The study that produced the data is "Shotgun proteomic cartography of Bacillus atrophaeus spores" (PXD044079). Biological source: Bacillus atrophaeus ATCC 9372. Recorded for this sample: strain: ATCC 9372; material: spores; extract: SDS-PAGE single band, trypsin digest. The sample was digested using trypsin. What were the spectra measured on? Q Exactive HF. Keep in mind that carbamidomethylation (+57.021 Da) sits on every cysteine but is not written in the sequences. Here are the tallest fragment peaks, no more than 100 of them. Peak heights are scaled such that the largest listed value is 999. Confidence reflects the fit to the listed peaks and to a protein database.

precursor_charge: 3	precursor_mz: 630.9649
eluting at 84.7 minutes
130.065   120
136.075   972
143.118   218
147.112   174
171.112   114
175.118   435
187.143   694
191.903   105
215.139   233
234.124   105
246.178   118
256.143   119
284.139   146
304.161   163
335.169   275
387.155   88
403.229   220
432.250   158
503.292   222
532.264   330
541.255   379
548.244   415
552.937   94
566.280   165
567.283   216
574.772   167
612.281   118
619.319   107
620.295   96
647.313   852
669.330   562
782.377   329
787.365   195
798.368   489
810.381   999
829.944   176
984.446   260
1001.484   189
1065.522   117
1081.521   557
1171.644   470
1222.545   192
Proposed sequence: RFDEVYPWEHELDR 0.99
Molecular formula: C86H119N23O26
Theoretical neutral mass: 1889.8697 Da
Precursor mass error: +1.7 ppm
Share of listed intensity explained: 63%
Bond coverage: 9 of 13
From protein: YjbQ family protein (BATR1942_13475, A0ABN3ZH30)
Residues: 64-77
Species: Bacillus atrophaeus
Measured neutral mass: 1889.873 Da
Labelled peaks: {"Y immonium": 136.075, "y1": 175.118, "internal PW-28": 256.143, "internal PW": 284.139, "y5^2": 335.169, "y3": 403.229, "y4": 532.264, "y8^2": 541.255, "b4": 548.244, "a5": 619.319, "b5": 647.313, "y5": 669.330, "a6": 782.377, "y6": 798.368, "b6": 810.381, "y7": 984.446, "y8": 1081.521, "b9": 1222.545}